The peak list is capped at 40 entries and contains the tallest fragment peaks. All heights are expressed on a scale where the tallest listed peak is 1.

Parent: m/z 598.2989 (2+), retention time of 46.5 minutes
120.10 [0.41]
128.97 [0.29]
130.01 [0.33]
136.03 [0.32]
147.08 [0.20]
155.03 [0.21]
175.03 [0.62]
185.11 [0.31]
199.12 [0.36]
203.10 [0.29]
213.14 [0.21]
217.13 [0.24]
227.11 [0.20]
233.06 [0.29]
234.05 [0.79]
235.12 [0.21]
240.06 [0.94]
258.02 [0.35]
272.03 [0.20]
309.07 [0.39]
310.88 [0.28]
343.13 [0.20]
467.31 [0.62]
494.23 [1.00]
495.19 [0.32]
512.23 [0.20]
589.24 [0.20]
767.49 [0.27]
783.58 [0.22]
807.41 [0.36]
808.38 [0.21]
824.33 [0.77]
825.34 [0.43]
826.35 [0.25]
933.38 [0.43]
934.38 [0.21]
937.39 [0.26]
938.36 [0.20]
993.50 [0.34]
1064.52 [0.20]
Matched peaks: 155.03 y1; 807.41 y6; 993.50 y8; 1064.52 y9; 203.10 b2; 185.11 b2-H2O; 272.03 b3-H2O; 175.03 a2; 589.24 precursor-H2O++; 120.10 immonium F; 136.03 immonium Y; 808.38 y6 isotope
Assignment: MASVFENYVK(+8) (about even)

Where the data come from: Sample source (organism): Saccharomyces cerevisiae. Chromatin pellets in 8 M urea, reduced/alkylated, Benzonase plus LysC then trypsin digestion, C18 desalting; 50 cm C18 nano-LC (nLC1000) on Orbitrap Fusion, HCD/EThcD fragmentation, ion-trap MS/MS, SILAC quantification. Conditions of this sample: material: chromatin fraction. The protease used was trypsin. For these measurements the instrument was Orbitrap Fusion and fragmentation was done by HCD. Fragment masses are of low resolution, good to about 0.5 m/z.